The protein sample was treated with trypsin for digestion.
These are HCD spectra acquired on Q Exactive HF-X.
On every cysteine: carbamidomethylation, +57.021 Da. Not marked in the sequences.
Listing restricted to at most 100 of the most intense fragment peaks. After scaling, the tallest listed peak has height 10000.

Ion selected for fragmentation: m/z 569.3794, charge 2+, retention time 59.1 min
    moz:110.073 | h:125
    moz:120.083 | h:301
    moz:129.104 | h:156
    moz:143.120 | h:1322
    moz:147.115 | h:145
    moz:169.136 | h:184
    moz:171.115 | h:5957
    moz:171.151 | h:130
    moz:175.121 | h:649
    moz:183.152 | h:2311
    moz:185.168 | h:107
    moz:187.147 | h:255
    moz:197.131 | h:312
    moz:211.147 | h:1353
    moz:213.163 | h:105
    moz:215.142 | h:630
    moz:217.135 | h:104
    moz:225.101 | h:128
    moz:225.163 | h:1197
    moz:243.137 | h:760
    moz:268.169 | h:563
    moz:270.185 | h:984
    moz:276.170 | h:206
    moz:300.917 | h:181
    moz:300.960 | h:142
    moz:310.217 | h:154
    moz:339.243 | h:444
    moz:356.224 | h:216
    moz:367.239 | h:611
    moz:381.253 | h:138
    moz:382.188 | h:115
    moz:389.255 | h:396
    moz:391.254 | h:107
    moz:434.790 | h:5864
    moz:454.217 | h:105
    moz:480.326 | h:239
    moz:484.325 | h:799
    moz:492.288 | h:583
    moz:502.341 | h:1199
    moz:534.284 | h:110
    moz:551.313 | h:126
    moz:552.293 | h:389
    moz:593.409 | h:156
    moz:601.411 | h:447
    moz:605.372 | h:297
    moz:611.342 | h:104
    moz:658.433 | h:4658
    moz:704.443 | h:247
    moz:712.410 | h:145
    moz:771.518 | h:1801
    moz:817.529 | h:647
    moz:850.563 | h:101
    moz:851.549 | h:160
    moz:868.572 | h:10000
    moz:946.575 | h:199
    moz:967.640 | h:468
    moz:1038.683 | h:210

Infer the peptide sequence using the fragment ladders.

The precursor's neutral mass is 1136.744 Da, given m/z 569.3794 and charge 2+.

y ladder from the C-terminus, baseline water + proton = 19.018:
y1 175.121: +156.103 = R
y2 276.170: +101.049 = T
y3 389.255: +113.085 = L/I
y4 502.341: +113.086 = L/I
y5 601.411: +99.070 = V
y6 658.433: +57.022 = G
y7 771.518: +113.085 = L/I
y8 868.572: +97.054 = P
y9 967.640: +99.068 = V
y10 1038.683: +71.043 = A
MH+ exceeds the last y ion by 99.07, corresponding to V

b series | from N-terminus | start H+ (1.007):
b2 171.115: +170.108 = maybe A + V, or G + L/I; order not shown
b3 270.185: +99.070 = V
b4 367.239: +97.054 = P
b5 480.326: +113.087 = L/I

The peptide in the match is VAVPLGVLLTR, at 1136.728 Da by calculation. The mass differences alone cannot distinguish L from I.

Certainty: 0.99
Explained peaks:
175.12 y1
276.17 y2
389.26 y3
502.34 y4
601.41 y5
658.43 y6
771.52 y7
868.57 y8
434.79 y8(2+)
967.64 y9
484.33 y9(2+)
1038.68 y10
171.12 b2
270.19 b3
367.24 b4
480.33 b5
850.56 y8-H2O
851.55 y8-NH3
143.12 a2
339.24 a4
169.14 internal-VP-CO
183.15 internal-PL-CO
185.17 internal-VL-CO
187.15 internal-LT-CO
197.13 internal-VP
211.15 internal-PL
213.16 internal-VL
215.14 internal-LT
268.17 internal-AVP
310.22 internal-VPL
381.25 internal-AVPL
593.41 internal-PLGVLL